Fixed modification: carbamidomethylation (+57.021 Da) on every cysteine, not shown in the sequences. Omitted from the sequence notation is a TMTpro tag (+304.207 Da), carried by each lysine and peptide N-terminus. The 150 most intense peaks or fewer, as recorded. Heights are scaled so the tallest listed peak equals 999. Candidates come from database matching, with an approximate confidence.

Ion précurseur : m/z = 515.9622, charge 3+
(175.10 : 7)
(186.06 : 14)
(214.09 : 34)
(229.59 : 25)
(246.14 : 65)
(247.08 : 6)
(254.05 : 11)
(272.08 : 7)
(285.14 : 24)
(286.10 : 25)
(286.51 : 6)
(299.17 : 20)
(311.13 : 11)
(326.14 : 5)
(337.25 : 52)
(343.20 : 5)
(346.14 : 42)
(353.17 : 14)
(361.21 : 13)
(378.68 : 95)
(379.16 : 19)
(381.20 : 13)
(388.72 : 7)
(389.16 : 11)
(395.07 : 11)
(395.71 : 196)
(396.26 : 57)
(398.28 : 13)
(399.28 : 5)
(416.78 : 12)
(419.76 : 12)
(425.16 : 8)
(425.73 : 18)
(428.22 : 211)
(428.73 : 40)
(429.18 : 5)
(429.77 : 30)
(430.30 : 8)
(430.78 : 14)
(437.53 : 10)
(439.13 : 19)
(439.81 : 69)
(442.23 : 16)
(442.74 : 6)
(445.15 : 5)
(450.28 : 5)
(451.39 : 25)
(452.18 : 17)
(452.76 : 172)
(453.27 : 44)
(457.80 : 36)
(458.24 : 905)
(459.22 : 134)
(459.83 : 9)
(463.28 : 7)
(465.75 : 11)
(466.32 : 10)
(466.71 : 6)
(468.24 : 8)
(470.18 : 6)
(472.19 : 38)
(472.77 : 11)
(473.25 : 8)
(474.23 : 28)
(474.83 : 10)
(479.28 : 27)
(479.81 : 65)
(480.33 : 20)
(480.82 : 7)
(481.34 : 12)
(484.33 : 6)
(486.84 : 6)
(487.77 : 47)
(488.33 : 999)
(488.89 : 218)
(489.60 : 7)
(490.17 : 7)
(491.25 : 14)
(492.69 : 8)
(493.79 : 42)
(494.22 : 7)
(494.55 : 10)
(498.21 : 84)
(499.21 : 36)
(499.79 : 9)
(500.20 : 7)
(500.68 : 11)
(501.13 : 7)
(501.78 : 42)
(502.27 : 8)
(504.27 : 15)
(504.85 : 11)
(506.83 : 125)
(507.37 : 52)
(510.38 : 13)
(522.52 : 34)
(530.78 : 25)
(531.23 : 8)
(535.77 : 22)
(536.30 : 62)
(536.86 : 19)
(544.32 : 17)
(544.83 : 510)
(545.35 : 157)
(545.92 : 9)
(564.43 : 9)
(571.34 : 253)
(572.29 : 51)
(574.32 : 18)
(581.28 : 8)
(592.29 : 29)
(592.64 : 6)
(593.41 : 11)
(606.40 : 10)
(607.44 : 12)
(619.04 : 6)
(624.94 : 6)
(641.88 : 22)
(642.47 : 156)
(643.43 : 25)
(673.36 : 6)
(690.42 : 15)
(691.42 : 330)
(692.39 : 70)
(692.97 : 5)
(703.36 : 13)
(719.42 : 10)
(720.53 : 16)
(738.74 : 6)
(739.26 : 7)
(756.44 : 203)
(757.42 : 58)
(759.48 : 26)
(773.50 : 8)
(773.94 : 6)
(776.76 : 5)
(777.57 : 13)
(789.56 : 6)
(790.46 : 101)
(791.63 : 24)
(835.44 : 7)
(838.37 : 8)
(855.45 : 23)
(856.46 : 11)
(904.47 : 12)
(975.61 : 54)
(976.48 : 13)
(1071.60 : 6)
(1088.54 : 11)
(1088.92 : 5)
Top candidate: WTVVNALPDAR
ID confidence: almost certain
Mods: only the fixed ones
Calculated mass: 1544.8636 Da
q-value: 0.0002
From protein: Alkyl hydroperoxide reductase E (KY5_2445c, A0A291Q7J0)
Precursor neutral mass: 1544.865 Da
Order not fixed by the main ion series: W1-T2, P8-D9, A10-R11
Fragment matches: 246.14 -> y2, 458.24 -> y4, 229.59 -> y4²⁺, 571.34 -> y5, 286.10 -> y5²⁺, 642.47 -> y6, 756.44 -> y7, 378.68 -> y7²⁺, 855.45 -> y8, 428.22 -> y8²⁺, 592.29 -> b2, 691.42 -> b3, 790.46 -> b4, 395.71 -> b4²⁺, 452.76 -> b5²⁺, 975.61 -> b6, 488.33 -> b6²⁺, 544.83 -> b7²⁺, 479.28 -> b6-H2O²⁺, 641.88 -> b9-H2O²⁺, 459.22 -> y4 isotope, 572.29 -> y5 isotope, 643.43 -> y6 isotope, 692.39 -> b3 isotope, 757.42 -> y7 isotope, 791.63 -> b4 isotope, 856.46 -> y8 isotope, 976.48 -> b6 isotope

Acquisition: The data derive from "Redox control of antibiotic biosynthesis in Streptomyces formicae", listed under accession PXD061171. The sample was taken from Streptomyces formicae. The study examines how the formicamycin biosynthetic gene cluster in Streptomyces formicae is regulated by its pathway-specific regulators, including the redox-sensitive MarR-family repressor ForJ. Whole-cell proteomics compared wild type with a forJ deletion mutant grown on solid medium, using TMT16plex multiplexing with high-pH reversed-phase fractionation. Conditions of this sample: material: whole-cell biomass; medium: SFM agar; time: 5 days growth. Enzyme: trypsin. Instrument: Orbitrap Eclipse; fragmentation: CID. Fragment tolerance: 0.5 m/z.